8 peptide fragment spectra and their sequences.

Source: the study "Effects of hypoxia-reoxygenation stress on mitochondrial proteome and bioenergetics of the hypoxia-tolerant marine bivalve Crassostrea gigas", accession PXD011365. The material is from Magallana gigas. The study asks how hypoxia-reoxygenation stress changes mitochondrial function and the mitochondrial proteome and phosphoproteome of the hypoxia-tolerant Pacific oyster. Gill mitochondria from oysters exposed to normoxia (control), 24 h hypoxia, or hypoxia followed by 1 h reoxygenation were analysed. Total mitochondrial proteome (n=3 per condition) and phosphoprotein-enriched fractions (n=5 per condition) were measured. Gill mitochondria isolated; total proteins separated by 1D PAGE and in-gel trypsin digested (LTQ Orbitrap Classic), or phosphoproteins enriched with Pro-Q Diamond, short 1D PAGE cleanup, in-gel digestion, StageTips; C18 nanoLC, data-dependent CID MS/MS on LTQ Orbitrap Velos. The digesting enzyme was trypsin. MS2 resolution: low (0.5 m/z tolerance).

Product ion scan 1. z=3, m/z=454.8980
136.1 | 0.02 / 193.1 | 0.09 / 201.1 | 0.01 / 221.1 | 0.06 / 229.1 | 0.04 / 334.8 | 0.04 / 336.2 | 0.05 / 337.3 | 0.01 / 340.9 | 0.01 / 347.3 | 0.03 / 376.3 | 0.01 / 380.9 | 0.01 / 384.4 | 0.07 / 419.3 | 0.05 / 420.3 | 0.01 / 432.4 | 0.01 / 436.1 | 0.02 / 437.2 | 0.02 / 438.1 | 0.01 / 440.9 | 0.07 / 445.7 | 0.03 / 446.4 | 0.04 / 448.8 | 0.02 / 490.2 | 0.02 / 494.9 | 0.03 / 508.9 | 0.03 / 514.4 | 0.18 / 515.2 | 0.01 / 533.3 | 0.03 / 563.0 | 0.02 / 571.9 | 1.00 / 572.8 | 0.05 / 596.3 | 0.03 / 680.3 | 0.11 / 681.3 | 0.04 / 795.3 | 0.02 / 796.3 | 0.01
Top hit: GYDFLVHAIGDR [0.99]
Modified residues: none; Bond coverage: 6 of 11; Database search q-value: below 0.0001
Ions assigned: 136.1 is imm. Y | 193.1 is a2 | 221.1 is b2 | 334.8 is y6 2+ | 336.2 is b3 | 347.3 is y3 | 384.4 is y7 2+ | 440.9 is y8 2+ | 508.9 is b9 2+ | 514.4 is y9 2+ | 571.9 is y10 2+ | 596.3 is b5

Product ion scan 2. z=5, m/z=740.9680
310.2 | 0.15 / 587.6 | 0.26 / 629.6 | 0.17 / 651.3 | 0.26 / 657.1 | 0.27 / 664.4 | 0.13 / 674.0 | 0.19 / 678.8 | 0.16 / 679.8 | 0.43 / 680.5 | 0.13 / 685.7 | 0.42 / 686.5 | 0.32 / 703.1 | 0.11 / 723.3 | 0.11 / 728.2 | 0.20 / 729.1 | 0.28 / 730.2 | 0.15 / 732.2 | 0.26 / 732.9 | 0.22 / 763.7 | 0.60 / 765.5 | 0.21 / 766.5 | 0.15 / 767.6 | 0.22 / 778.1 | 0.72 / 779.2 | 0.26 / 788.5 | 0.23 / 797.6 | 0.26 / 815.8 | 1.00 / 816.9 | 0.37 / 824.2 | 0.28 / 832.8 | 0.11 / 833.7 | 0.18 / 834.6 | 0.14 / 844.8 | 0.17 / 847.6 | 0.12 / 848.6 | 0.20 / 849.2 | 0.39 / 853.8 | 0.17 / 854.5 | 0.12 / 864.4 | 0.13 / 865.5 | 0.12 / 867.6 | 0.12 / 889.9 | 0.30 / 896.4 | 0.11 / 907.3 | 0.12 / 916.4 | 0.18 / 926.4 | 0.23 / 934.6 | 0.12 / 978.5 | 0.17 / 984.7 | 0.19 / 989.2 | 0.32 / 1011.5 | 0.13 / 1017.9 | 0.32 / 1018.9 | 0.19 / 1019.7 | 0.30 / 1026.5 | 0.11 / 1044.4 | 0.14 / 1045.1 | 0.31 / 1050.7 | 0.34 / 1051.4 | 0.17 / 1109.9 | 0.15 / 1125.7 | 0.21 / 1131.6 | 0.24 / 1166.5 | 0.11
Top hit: VVFHTHKDDNSAISLSDTSYILDPSHAVVLEYQ [0.90]
Modified residues: none; Bond coverage: 4 of 32; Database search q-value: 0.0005
Ions assigned: 651.3 is y5 | 685.7 is b19 3+ or y12 2+ | 703.1 is b6-H2O | 732.2 is y6-H2O | 832.8 is b15 2+ | 849.2 is b7 | 1045.1 is y9

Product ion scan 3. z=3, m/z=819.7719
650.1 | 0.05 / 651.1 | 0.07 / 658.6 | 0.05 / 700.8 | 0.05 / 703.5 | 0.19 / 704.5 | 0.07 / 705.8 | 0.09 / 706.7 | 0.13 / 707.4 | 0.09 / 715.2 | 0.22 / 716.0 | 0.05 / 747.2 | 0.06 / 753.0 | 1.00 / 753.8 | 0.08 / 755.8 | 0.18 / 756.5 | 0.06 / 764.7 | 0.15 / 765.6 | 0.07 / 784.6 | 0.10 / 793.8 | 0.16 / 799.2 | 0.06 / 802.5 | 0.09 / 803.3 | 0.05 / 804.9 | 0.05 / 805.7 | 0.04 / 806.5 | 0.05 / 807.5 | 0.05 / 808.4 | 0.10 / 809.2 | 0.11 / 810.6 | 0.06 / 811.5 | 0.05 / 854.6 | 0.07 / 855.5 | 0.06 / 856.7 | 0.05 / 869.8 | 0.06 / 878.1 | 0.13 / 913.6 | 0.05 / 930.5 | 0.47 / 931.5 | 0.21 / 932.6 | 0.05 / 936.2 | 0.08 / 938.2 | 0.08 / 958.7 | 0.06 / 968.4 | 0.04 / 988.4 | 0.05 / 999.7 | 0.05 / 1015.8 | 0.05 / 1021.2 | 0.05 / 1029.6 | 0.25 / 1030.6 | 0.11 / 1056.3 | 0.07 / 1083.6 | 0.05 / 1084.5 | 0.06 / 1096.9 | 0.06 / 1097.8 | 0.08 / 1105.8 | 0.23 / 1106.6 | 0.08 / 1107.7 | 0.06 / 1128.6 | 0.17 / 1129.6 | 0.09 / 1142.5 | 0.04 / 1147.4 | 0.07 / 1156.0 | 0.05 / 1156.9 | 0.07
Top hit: KTPQDFLGENANLVNLDQLVTK [0.90]
Modified residues: none; Bond coverage: 3 of 21; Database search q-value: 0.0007
Ions assigned: 703.5 is y6 | 704.5 is y6 M+1 | 705.8 is b13-H2O 2+ | 715.2 is b13 2+ | 764.7 is b14 2+ | 802.5 is a7 | 878.1 is b16 2+ | 930.5 is y8 | 931.5 is y8 M+1 | 1029.6 is y9 | 1030.6 is y9 M+1 | 1105.8 is b20 2+ or y20-H2O 2+

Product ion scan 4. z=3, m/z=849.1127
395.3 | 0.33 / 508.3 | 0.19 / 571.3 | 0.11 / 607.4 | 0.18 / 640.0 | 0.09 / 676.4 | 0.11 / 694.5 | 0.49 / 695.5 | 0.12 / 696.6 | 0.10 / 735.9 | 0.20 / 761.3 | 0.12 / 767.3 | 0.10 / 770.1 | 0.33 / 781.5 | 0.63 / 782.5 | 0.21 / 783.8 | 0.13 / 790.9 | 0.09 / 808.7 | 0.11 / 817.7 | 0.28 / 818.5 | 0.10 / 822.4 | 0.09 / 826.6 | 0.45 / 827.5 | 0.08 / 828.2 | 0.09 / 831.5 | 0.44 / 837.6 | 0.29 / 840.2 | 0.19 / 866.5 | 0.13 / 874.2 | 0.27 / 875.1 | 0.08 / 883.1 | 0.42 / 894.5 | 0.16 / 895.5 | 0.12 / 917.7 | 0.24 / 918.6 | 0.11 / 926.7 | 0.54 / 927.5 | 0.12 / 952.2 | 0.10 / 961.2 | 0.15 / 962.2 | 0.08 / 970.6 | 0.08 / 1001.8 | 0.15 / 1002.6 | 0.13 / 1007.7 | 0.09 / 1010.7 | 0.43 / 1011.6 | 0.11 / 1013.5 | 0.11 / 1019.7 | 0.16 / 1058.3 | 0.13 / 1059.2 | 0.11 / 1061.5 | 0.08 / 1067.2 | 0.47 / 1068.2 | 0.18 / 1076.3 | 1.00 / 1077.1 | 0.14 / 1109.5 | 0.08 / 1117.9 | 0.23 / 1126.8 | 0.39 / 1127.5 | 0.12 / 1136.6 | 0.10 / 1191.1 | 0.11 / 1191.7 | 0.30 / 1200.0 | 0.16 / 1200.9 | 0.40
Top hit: NGNLHAGEIATMSLELLSSVLTFK [0.90]
Modified residues: none; Bond coverage: 9 of 23; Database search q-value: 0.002
Ions assigned: 395.3 is y3 | 508.3 is y4 or a5 | 607.4 is y5 | 640.0 is b13-H2O 2+ | 676.4 is y6-H2O | 694.5 is y6 | 695.5 is y6 M+1 | 770.1 is b15 2+ | 781.5 is y7 | 782.5 is y7 M+1 | 826.6 is b16 2+ | 883.1 is b17 2+ | 894.5 is y8 | 926.7 is b18 2+ | 961.2 is b19-H2O 2+ or y18-H2O 2+ | 1007.7 is y9 | 1010.7 is b20-H2O 2+ | 1019.7 is b20 2+ | 1067.2 is b21-H2O 2+ | 1076.3 is b21 2+ | 1126.8 is b22 2+ | 1136.6 is y10

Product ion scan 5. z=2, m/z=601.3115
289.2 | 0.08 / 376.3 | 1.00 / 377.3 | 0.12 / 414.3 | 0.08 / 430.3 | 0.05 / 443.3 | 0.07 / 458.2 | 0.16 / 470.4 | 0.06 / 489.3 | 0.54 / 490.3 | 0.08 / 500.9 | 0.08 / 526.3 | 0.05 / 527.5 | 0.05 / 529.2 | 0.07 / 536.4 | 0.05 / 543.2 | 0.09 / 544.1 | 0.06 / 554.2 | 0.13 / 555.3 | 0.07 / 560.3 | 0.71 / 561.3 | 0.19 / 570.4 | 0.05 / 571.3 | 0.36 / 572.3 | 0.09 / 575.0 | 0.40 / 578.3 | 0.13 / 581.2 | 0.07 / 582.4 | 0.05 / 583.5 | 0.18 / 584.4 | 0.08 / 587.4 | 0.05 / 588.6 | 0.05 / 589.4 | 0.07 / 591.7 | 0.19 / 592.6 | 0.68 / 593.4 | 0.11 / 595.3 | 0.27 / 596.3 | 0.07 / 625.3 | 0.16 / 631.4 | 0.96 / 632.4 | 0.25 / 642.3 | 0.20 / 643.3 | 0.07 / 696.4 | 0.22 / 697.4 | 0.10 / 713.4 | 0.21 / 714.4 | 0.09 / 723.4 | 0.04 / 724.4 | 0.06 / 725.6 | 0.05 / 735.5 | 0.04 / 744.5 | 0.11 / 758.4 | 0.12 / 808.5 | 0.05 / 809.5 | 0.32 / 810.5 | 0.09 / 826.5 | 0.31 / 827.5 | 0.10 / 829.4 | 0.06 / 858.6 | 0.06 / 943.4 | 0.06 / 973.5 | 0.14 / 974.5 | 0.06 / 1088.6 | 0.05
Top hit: IDDNLAAISNR [0.99]
Modified residues: none; Bond coverage: 9 of 10; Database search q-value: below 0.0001
Ions assigned: 289.2 is y2 | 376.3 is y3 | 377.3 is y3 M+1 | 430.3 is a4 | 458.2 is b4 | 489.3 is y4 | 490.3 is y4 M+1 | 554.2 is b5-NH3 | 560.3 is y5 | 561.3 is y5 M+1 | 571.3 is b5 | 572.3 is b5 M+1 | 592.6 is precursor-H2O 2+ | 625.3 is b6-NH3 | 631.4 is y6 | 632.4 is y6 M+1 | 642.3 is b6 | 643.3 is b6 M+1 | 696.4 is b7-NH3 | 697.4 is b7-NH3 M+1 | 713.4 is b7 | 714.4 is b7 M+1 | 744.5 is y7 | 808.5 is b8-H2O | 809.5 is b8-NH3 | 810.5 is b8-NH3 M+1 | 826.5 is b8 | 827.5 is b8 M+1 | 858.6 is y8 | 973.5 is y9 | 974.5 is y9 M+1 | 1088.6 is y10

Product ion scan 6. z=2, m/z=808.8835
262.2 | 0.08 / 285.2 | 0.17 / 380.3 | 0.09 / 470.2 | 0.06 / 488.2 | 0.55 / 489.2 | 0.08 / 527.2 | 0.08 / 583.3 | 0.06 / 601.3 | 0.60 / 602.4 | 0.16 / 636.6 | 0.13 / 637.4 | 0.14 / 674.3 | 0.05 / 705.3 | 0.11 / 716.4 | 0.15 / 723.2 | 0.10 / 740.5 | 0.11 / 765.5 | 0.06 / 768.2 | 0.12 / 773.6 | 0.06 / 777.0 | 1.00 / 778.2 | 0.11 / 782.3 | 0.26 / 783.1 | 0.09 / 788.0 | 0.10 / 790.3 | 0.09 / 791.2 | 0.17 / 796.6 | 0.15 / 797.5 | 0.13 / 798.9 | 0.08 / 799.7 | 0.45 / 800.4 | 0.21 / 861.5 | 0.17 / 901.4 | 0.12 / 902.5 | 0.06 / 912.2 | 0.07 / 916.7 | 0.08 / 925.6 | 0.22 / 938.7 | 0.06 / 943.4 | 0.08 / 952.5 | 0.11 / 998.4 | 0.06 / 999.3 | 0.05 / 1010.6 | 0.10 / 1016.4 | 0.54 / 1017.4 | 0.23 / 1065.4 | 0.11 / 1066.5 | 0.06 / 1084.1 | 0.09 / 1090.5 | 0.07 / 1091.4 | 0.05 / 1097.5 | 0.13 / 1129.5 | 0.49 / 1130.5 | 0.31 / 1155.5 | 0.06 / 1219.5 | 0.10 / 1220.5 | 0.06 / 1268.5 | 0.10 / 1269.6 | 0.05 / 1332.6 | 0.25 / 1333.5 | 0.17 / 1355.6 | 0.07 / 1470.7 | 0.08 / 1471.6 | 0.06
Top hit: HFLEM(+15.99)NIDLPEDK [0.99]
Modified residues: oxidation on M5; Bond coverage: 10 of 12; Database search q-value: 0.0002
Ions assigned: 262.2 is y2 | 285.2 is b2 | 380.3 is b3-H2O | 470.2 is y4-H2O | 488.2 is y4 | 489.2 is y4 M+1 | 527.2 is b4 | 583.3 is y5-H2O | 601.3 is y5 | 602.4 is y5 M+1 | 674.3 is b5 | 716.4 is y6 | 740.5 is y12 2+ | 799.7 is precursor-H2O 2+ | 901.4 is b7 | 902.5 is b7 M+1 | 943.4 is y8 | 998.4 is b8-H2O | 1016.4 is b8 | 1017.4 is b8 M+1 | 1090.5 is y9 | 1091.4 is y9 M+1 | 1129.5 is b9 | 1130.5 is b9 M+1 | 1219.5 is y10 | 1220.5 is y10 M+1 | 1332.6 is y11 | 1333.5 is y11 M+1 | 1355.6 is b11 | 1470.7 is b12 | 1471.6 is b12 M+1

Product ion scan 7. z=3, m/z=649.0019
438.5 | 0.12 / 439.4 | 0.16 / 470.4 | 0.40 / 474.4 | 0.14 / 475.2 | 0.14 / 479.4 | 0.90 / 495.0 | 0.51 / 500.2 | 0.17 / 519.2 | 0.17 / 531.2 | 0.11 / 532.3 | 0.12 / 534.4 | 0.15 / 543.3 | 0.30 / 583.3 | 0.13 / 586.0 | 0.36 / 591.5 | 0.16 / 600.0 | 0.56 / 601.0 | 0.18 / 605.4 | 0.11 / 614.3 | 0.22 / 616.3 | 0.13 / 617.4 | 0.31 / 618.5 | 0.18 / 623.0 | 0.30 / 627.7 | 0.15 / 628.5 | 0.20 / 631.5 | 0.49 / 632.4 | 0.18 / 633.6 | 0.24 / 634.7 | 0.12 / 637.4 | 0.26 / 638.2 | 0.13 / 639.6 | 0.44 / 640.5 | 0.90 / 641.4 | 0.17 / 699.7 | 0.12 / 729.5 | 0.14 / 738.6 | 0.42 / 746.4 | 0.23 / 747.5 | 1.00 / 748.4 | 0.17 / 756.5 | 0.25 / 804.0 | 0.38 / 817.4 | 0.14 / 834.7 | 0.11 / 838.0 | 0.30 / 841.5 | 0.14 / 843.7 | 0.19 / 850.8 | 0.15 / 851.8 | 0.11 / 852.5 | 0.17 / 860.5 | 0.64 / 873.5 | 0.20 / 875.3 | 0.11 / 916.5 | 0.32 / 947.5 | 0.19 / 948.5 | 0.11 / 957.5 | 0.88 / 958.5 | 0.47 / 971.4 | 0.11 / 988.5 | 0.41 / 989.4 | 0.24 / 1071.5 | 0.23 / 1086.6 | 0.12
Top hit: IEGGIFENQPISEEGVVK [0.99]
Modified residues: none; Bond coverage: 6 of 17; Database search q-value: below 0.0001
Ions assigned: 470.4 is b5 | 479.4 is y9 2+ | 495.0 is b9 2+ | 534.4 is b10-H2O 2+ or y10-H2O 2+ | 543.3 is y10 2+ or b10 2+ | 600.0 is b11 2+ | 617.4 is b6 | 738.6 is y13 2+ | 746.4 is b7 | 747.5 is y7 | 748.4 is y7 M+1 | 860.5 is y8 or b8 | 916.5 is y17 2+ | 957.5 is y9 | 958.5 is y9 M+1 | 988.5 is b9 | 989.4 is b9 M+1

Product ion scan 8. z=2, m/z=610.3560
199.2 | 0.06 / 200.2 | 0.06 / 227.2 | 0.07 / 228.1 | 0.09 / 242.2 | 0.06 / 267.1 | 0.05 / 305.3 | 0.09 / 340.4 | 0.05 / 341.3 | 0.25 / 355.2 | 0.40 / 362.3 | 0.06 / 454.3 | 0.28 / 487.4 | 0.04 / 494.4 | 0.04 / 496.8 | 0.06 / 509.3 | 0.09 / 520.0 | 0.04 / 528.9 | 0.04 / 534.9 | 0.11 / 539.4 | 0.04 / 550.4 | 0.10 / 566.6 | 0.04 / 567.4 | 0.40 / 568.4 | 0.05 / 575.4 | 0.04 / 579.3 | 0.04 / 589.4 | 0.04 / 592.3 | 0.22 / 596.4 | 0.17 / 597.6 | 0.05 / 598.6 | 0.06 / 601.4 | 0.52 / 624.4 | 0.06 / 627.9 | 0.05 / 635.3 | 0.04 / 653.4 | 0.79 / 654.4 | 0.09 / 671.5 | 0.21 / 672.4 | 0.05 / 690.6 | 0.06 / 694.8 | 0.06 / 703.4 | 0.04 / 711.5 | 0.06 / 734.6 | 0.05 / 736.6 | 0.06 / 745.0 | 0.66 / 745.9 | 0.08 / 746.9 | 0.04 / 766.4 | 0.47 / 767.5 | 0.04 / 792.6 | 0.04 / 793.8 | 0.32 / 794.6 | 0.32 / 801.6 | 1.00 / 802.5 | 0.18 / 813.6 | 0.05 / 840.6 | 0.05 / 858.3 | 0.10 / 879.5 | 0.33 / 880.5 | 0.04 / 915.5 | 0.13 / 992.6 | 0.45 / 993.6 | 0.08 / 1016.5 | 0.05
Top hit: NILLLGSFGTGK [0.99]
Modified residues: none; Bond coverage: 9 of 11; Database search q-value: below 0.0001
Ions assigned: 200.2 is a2 | 228.1 is b2 | 305.3 is y3 | 341.3 is b3 | 362.3 is y4 | 454.3 is b4 | 496.8 is y10 2+ | 509.3 is y5 | 539.4 is a5 | 550.4 is b5-NH3 | 567.4 is b5 | 568.4 is b5 M+1 | 579.3 is y6-NH3 | 596.4 is y6 | 601.4 is precursor-H2O 2+ | 624.4 is b6 | 635.3 is y7-H2O | 653.4 is y7 | 654.4 is y7 M+1 | 711.5 is b7 | 766.4 is y8 | 767.5 is y8 M+1 | 840.6 is b8-H2O | 879.5 is y9 | 880.5 is y9 M+1 | 915.5 is b9 | 992.6 is y10 | 993.6 is y10 M+1 | 1016.5 is b10